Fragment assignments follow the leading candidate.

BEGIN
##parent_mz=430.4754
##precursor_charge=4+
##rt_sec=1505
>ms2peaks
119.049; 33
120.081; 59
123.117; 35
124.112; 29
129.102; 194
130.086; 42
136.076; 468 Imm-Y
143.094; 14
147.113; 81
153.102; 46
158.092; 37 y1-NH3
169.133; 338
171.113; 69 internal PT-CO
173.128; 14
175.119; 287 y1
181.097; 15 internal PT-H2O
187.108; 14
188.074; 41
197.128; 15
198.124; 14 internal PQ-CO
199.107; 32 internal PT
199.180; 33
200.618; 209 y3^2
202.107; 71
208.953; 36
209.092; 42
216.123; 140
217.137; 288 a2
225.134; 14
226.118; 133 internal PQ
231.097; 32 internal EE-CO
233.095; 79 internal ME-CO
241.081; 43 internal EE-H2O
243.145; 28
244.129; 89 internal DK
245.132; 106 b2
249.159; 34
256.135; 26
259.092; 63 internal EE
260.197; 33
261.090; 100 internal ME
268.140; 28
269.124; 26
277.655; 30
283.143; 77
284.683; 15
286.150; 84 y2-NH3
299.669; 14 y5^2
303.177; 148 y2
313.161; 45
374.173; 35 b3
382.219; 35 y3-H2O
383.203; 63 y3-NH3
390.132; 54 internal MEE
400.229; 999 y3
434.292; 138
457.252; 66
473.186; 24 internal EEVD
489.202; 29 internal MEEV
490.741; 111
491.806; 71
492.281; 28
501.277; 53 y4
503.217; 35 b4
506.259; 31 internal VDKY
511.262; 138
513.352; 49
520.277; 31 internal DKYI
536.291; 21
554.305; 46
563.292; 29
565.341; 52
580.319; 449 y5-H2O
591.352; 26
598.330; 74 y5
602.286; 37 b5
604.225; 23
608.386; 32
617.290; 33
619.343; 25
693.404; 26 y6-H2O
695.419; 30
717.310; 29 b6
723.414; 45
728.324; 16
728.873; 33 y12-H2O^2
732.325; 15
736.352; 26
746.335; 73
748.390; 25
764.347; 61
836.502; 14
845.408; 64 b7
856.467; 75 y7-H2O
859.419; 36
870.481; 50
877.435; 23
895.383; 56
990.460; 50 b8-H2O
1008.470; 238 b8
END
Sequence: LMEEVDKYIPTPQR, 0.99
PTMs: none
Formula: C76H123N19O24S
Calculated monoisotopic mass: 1717.8709 Da
Share of listed intensity explained: 62%
Bond coverage: 12 of 13
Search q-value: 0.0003
From protein: Elongation factor Tu (tuf, A3DJ00)
Position in protein: 197-210
Neutral mass: 1717.872 Da
Residues whose order the peaks leave open: L1-M2

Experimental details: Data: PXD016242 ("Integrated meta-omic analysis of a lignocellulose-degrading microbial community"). Cells separated from substrate by centrifugation, bead-beating lysis, SDS-PAGE with each lane cut into 16 slices, in-gel trypsin digestion, C18 desalting; nanoLC-MS/MS on Q Exactive, 90 min gradient, data-dependent top-10, label-free quantification. Conditions of this sample: organism: SEM1b microbial consortium (Ruminiclostridium thermocellum, Coprothermobacter proteolyticus, Methanothermobacter thermautotrophicus and others); material: cells from culture; medium: spruce cellulose medium; time: 13 h. Proteins were digested with trypsin. For these measurements the instrument was Q Exactive and fragmentation was done by HCD.